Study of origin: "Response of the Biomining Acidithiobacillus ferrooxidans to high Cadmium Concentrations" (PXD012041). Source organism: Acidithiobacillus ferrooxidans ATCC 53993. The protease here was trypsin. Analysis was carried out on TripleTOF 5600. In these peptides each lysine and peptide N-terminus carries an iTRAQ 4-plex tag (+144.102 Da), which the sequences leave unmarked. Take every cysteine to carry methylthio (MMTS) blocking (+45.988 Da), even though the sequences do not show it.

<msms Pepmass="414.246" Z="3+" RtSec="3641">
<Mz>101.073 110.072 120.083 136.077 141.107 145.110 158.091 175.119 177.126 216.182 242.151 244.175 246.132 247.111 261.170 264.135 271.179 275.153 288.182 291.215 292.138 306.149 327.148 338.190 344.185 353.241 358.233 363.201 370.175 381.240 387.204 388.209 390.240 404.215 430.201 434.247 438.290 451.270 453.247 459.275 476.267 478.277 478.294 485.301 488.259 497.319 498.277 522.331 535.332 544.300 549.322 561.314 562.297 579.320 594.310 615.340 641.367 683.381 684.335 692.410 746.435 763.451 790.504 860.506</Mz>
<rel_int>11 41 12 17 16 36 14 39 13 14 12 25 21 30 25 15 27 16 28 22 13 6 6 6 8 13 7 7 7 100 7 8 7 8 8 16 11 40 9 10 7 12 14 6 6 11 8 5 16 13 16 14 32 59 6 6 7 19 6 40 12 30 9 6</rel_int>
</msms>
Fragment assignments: [(381.240, "b2"), (579.320, "y4"), (110.072, "immonium H"), (692.410, "y5"), (451.270, "y3"), (175.119, "y1"), (145.110, "whole tag"), (562.297, "y4-17"), (763.451, "y6"), (271.179, "y2-17"), (244.175, "b1"), (136.077, "immonium Y"), (434.247, "y3-17"), (549.322, "b4"), (561.314, "y4-18"), (478.294, "b3"), (216.182, "a1"), (158.091, "y1-17"), (353.241, "a2"), (242.151, "internal-IQ"), (101.073, "immonium Q"), (338.190, "y5-17(2+)"), (860.506, "y7")]
Match: VHPAIQYLR
Chance of being right: 99%
Modified residues: only the fixed ones
Matched intensity: 57%
Bonds covered: 7 of 8
Protein match: UDP-N-acetylglucosamine 3-dehydrogenase (gnnA, B7JA34)
Species: Acidithiobacillus ferrooxidans
Neutral mass: 1239.716 Da
Residues whose order the peaks leave open: Y7-L8